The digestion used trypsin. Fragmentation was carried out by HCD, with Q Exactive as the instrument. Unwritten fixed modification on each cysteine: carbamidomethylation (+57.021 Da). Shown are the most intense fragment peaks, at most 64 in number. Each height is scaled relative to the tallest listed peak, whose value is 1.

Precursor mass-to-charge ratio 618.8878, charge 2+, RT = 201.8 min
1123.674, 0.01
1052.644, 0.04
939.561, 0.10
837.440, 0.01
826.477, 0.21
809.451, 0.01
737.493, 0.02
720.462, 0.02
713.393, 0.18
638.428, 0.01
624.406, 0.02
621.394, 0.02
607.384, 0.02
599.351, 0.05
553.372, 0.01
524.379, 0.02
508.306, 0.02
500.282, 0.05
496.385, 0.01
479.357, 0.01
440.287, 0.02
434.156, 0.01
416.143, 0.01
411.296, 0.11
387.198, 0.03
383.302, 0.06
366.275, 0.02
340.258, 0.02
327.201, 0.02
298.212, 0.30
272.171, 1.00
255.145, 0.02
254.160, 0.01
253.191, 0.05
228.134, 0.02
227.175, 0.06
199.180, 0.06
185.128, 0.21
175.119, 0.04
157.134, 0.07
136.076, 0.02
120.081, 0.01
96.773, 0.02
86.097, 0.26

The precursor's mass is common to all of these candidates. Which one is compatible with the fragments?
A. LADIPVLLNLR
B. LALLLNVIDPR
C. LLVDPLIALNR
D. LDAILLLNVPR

B: LALLLNVIDPR. The number of matched b and y ions is 4 for A, 16 for B, 3 for C and 3 for D.

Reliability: 0.99
Marked peaks: 86.10 -> immonium L/I, 157.13 -> a2, 175.12 -> y1, 185.13 -> b2, 199.18 -> internal LL-CO, 227.18 -> internal LL, 228.13 -> internal LN, 254.16 -> y2-H2O, 255.15 -> y2-NH3, 272.17 -> y2, 298.21 -> b3, 327.20 -> internal LNV, 340.26 -> internal LLL, 383.30 -> a4, 387.20 -> y3, 411.30 -> b4, 440.29 -> internal LLNV, 496.39 -> a5, 500.28 -> y4, 524.38 -> b5, 599.35 -> y5, 621.39 -> b6-NH3, 638.43 -> b6, 713.39 -> y6, 720.46 -> b7-NH3, 737.49 -> b7, 809.45 -> y7-NH3, 826.48 -> y7, 939.56 -> y8, 1052.64 -> y9, 1123.67 -> y10